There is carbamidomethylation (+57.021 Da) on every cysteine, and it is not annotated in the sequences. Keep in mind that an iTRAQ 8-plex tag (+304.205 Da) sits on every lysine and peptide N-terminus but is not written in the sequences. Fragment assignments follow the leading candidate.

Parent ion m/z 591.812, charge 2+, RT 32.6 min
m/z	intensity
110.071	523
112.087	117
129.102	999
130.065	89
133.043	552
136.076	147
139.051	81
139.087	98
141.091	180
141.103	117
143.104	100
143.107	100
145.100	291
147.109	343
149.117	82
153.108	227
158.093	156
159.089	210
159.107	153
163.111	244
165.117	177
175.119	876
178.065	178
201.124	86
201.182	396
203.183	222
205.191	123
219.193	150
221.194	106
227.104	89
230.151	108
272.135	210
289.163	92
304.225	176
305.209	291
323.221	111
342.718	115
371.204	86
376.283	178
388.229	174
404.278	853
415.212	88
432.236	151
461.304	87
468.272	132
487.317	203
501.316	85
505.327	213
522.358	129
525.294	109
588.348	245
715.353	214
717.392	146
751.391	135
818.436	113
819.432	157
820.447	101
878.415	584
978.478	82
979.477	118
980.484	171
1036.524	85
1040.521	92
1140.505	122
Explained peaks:
* 175.119 = y1 +R
* 432.236 = y3 +WA
* 715.353 = y6 +GPE
* 468.272 = b1 +Y
* 525.294 = b2 +G
* 751.391 = b4 +PE
* 158.093 = y1-NH3
* 415.212 = y3-NH3
* 272.135 = y4-H2O++
* 112.087 = immonium R-NH3
* 136.076 = immonium Y
* 159.089 = immonium W
Possible identities:
  YGPEWAR (fair)
Precursor neutral mass: 1181.609 Da

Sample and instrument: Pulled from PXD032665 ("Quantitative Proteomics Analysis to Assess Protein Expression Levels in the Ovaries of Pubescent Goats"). The sample under study is from Capra hircus. The sample: strain: Anhui white goat; material: ovary; itraq mix: prepubertal and pubertal ovaries. The proteins underwent trypsin digestion. Instrument: Q Exactive HF.